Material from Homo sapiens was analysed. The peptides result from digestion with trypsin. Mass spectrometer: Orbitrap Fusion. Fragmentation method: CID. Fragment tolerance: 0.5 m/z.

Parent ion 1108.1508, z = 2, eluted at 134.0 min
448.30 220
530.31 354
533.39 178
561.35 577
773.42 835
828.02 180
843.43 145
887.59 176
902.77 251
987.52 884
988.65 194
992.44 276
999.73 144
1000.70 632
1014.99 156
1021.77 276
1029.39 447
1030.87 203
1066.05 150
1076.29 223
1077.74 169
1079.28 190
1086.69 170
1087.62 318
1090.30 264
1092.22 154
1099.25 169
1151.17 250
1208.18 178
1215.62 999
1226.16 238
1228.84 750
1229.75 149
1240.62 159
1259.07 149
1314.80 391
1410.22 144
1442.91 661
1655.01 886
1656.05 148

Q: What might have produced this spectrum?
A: [TMT6plex]-MSLPDVDLDLK[TMT6plex]GPK[TMT6plex] [0.99]

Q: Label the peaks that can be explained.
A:
- b2, 448.30
- y3, 530.31
- a3, 533.39
- b3, 561.35
- b5, 773.42
- y11^2, 828.02
- b11^2, 843.43
- y4, 887.59
- b7, 987.52
- b7 iso1, 988.65
- y5, 1000.70
- precursor-H2O^2, 1099.25
- b9, 1215.62
- y7, 1228.84
- y7 iso1, 1229.75
- y9, 1442.91
- y11, 1655.01
- y11 iso1, 1656.05

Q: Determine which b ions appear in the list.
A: b2, b3, b5, b7, b9 and b11.

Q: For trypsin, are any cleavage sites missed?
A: The count is 1, after K11.

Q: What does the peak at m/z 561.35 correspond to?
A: m/z 561.35 is labelled b3, which refers to the first 3 residues (MSL), charge 1+.